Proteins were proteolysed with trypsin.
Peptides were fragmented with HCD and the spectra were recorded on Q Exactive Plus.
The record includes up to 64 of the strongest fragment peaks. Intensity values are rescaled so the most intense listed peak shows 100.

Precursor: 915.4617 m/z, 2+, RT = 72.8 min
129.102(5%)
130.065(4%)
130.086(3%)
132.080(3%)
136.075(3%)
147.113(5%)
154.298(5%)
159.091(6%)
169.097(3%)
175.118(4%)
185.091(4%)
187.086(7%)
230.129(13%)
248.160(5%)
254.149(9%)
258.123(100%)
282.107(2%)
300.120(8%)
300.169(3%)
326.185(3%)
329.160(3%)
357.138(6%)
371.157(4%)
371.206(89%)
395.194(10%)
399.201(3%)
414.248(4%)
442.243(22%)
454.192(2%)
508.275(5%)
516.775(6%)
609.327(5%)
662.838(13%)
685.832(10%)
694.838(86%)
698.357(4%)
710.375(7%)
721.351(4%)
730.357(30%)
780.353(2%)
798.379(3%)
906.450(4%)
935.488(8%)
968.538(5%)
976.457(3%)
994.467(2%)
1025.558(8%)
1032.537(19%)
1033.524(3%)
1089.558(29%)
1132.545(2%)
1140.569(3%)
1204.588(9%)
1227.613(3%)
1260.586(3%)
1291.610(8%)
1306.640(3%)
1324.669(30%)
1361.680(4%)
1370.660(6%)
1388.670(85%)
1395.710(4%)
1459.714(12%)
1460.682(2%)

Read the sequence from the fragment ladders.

Taking the precursor at m/z 915.4617 with its charge of 2+, we get a neutral mass of 1828.909 Da.

y ions, from the C-terminus, starting at water plus a proton (19.018):
y1 147.113: +128.095 = K
y2 248.160: +101.047 = T
y3 395.194: +147.034 = M(+15.99)
y4 508.275: +113.081 = L/I
y5 609.327: +101.052 = T
y6 710.375: +101.048 = T
y8 935.488: +225.113 = possibly P + Q
y9 1032.537: +97.049 = P
y10 1089.558: +57.021 = G
y11 1204.588: +115.030 = D
y12 1291.610: +87.022 = S
y13 1388.670: +97.060 = P
y14 1459.714: +71.044 = A
From the final y ion to the full peptide (MH+): 370.20 = residues not identified by this step

b-ion series, N-terminus onward, starting at 1.007 (a proton):
b2 258.123: +257.116 = possibly A + W, or E + Q
b3 371.206: +113.083 = L/I
b4 442.243: +71.037 = A
b 798.379: +356.136 = residues not identified by this step

Together the steps give (257.116 Da)LAPSDGP(225.113 Da)TTLM[Oxidation]TK, with each open stretch written as its mass. L stands for leucine or isoleucine, which have the same mass.

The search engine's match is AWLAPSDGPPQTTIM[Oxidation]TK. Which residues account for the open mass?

The gap of 257.116 is AW, calculated 257.116.
The gap of 225.113 is PQ, calculated 225.111.
Calculated mass 1828.903 Da; observed 1828.909 Da.

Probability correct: 99%
Identified fragments:
y1-H2O 129.102
y1-NH3 130.086
y1 147.113
W immonium 159.091
AP internal 169.097
PS internal 185.091
a2 230.129
y2 248.160
b2 258.123
PSD-H2O internal 282.107
PSD internal 300.120
WL internal 300.169
PSDG internal 357.138
APSD internal 371.157
b3 371.206
y3 395.194
a4 414.248
b4 442.243
PSDGP internal 454.192
y4 508.275
y9++ 516.775
y5 609.327
y13-CH4SO++ 662.838
y13-H2O++ 685.832
y13++ 694.838
y14-CH4SO++ 698.357
y6 710.375
y14-H2O++ 721.351
y14++ 730.357
b8 798.379
precursor-H2O++ 906.450
y8 935.488
y9-CH4SO 968.538
y10-CH4SO 1025.558
y9 1032.537
y10 1089.558
y11 1204.588
y12-CH4SO 1227.613
y12 1291.610
y13-CH4SO 1324.669
y13-H2O 1370.660
y13 1388.670
y14-CH4SO 1395.710
y14 1459.714